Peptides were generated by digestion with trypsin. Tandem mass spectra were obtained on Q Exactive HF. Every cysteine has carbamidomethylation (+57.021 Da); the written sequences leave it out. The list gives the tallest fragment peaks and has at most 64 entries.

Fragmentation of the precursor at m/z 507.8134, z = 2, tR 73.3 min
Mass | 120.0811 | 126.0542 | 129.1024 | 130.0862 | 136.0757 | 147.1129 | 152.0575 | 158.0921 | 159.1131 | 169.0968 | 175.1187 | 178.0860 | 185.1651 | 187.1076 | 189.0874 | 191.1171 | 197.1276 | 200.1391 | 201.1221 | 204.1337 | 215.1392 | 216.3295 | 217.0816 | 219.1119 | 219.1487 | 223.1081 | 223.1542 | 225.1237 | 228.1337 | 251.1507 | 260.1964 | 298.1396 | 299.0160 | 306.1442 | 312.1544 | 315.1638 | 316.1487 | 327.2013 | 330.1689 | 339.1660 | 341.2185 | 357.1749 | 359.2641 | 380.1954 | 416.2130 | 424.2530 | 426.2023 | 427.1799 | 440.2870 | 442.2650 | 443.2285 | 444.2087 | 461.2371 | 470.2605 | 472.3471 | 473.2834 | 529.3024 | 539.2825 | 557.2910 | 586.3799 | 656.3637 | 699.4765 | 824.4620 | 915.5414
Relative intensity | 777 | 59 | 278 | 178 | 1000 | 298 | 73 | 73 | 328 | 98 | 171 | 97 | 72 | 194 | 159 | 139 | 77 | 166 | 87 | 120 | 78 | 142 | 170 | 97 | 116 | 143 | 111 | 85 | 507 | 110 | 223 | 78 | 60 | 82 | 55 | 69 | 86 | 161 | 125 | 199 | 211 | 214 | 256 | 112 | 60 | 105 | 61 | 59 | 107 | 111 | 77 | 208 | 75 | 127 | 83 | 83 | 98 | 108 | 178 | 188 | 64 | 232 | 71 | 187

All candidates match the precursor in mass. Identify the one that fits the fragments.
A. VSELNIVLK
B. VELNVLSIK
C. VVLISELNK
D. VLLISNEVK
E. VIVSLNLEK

Result: A, VSELNIVLK.

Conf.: almost certain, 99%
Interpreted peaks: 129.10 is y1-H2O; 130.09 is y1-NH3; 147.11 is y1; 159.11 is a2; 169.10 is b2-H2O; 187.11 is b2; 260.20 is y2; 298.14 is b3-H2O; 316.15 is b3; 327.20 is int(NIV); 339.17 is int(ELN-H2O); 341.22 is int(LNI); 357.17 is int(ELN); 359.26 is y3; 440.29 is int(LNIV); 444.21 is int(SELN); 470.26 is int(ELNI); 472.35 is y4; 656.36 is b6; 699.48 is y6; 915.54 is y8